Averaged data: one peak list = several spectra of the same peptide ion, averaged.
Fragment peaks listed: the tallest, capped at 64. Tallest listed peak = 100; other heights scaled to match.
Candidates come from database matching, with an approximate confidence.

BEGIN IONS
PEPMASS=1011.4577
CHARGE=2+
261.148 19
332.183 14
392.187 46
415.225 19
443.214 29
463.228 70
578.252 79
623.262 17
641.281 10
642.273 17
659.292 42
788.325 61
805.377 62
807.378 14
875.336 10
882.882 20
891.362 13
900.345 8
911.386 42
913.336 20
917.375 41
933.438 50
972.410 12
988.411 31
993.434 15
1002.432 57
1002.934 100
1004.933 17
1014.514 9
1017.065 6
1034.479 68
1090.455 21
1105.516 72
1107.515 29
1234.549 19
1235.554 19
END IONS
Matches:
- LSGGQSEEEATQNLDAMNK, probability 0.99
Mods: none
Formula: C80H132N24O35S
Residues whose order the peaks leave open: L1-S2, G4-Q5, S6-E7, N13-L14, N18-K19
Assignments: 261.148 is y2; 392.187 is y3; 415.225 is a5; 443.214 is b5; 463.228 is y4; 578.252 is y5; 641.281 is b7-18; 642.273 is b7-17; 659.292 is b7; 788.325 is b8; 805.377 is y7; 882.882 is y16^2+; 900.345 is b9-17; 911.386 is y17^2+; 917.375 is b9; 933.438 is y8; 988.411 is b10; 1002.432 is parent-18^2+; 1002.934 is parent-17^2+; 1034.479 is y9; 1105.516 is y10; 1234.549 is y11; 1235.554 is y11 isotope

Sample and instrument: The biological source of the sample is Zea mays. These are CID spectra.